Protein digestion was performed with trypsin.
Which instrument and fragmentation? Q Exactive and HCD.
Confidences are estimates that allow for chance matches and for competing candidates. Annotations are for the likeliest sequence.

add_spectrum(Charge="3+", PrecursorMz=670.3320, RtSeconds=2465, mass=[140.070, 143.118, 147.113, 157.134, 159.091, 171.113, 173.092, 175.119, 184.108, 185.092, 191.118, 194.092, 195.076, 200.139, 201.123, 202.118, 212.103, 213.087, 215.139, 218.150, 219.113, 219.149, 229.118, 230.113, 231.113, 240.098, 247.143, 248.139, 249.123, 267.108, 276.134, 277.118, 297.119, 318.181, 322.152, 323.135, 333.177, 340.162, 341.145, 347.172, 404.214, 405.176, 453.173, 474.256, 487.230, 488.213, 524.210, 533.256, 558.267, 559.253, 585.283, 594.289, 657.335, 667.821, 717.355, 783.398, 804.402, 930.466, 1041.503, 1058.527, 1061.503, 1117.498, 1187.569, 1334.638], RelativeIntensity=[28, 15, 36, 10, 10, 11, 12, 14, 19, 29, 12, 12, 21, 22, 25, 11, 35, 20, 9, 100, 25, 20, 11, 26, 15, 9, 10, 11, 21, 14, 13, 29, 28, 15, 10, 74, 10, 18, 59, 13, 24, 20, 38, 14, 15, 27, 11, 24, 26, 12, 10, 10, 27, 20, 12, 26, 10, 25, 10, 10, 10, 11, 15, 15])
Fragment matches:
- 147.113: y1 +K
- 218.150: y2 +A
- 333.177: y3 +D
- 404.214: y4 +A
- 533.256: y5 +E
- 783.398: y7 +IH
- 930.466: y8 +F
- 1058.527: y9 +Q
- 1187.569: y10 +E
- 594.289: y10++
- 1334.638: y11 +F
- 667.821: y11++
- 717.355: y12++ +V
- 230.113: b2 +QT
- 200.139: y2-H2O
- 201.123: y2-NH3
- 1041.503: y9-NH3
- 585.283: y10-H2O++
- 212.103: b2-H2O
- 213.087: b2-NH3
- 340.162: b3-H2O
- 341.145: b3-NH3
- 487.230: b4-H2O
- 488.213: b4-NH3
- 558.267: b5-H2O
- 559.253: b5-NH3
- 657.335: b6-H2O
- 804.402: b7-H2O
- 1061.503: b9-H2O
- 202.118: a2
- 143.118: internal AV-CO
- 171.113: internal AV
- 191.118: internal FA-CO
- 219.113: internal FA
- 219.149: internal VF-CO
- 247.143: internal VF
- 248.139: internal QF-CO
- 249.123: internal FE-CO
- 267.108: internal HE
- 276.134: internal QF
- 277.118: internal FE
- 318.181: internal FAV
- 347.172: internal QFA
- 405.176: internal FEQ
- 453.173: internal HEAD
Sequence: QTQFAVFEQFIHEADAK - high
Modifications: none; Molecular formula: C92H133N23O28; Precursor error: +2.6 ppm; Share of listed intensity explained: 73%; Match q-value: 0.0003; Order not shown by the fragments: Q1-T2, Q3-A5, I11-H12